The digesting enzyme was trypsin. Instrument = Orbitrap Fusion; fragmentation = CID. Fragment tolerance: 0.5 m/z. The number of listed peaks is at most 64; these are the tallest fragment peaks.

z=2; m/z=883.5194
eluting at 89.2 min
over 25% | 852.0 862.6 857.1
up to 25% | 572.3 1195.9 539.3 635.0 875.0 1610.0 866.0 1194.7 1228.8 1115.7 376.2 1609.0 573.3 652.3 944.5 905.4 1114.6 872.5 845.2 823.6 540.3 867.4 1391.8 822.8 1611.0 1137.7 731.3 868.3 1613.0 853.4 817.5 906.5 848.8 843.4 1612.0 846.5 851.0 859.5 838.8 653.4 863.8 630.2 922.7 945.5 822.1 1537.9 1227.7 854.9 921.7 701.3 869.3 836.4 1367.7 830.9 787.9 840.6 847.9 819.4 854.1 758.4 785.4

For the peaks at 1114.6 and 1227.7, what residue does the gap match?
Between the peaks lies a gap of 113.1, matching leucine or isoleucine (L/I), for which the residue mass is 113.1.

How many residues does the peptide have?
Number of residues: 11.

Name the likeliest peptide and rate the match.
[+229.1629]-GLGDC[+57.0215]LVK[+42.0106]IYK[+229.1629]
Est. probability: 0.99

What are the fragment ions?
376.2 y1 | 539.3 y2 | 540.3 y2 iso1 | 572.3 b4 | 573.3 b4 iso1 | 652.3 y3 | 653.4 y3 iso1 | 845.2 b6 | 944.5 b7 | 945.5 b7 iso1 | 1114.6 b8 | 1194.7 y7 | 1227.7 b9

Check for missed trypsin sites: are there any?
No site was missed.

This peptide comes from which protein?
ADP/ATP translocase 2 (SLC25A5, P05141), residues 156 to 166.